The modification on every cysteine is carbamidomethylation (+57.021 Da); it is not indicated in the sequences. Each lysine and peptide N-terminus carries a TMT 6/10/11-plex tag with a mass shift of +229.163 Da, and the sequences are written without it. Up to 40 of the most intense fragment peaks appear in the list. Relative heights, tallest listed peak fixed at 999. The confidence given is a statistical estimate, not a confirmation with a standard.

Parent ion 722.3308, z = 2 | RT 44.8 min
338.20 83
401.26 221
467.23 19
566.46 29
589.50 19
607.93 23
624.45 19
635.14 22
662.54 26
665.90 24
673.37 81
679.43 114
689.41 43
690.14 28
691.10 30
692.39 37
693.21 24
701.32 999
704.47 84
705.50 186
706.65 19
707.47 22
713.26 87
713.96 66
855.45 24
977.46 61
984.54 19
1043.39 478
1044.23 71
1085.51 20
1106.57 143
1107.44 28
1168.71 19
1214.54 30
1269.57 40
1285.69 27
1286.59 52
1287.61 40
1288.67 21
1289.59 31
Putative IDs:
#1 TEEQMEEYR, 0.90
Modified residues: only the fixed ones
Elemental formula: C57[13C]4H95N14[15N]O23S
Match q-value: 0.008
Order not fixed by the main ion series: T1-E3, Q4-E6
Marked peaks:
ion	m/z
y2	338.20
y3	467.23
a4	689.41
precursor-H2O 2+	713.26
y6	855.45
b6	977.46
b7	1106.57
b7 M+1	1107.44
b8	1269.57

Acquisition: Sample organism: Homo sapiens. Proteolytic enzyme: trypsin. MS2 spectra: CID, acquired on Orbitrap Fusion Lumos. The fragment scans are low resolution (about ±0.5 m/z).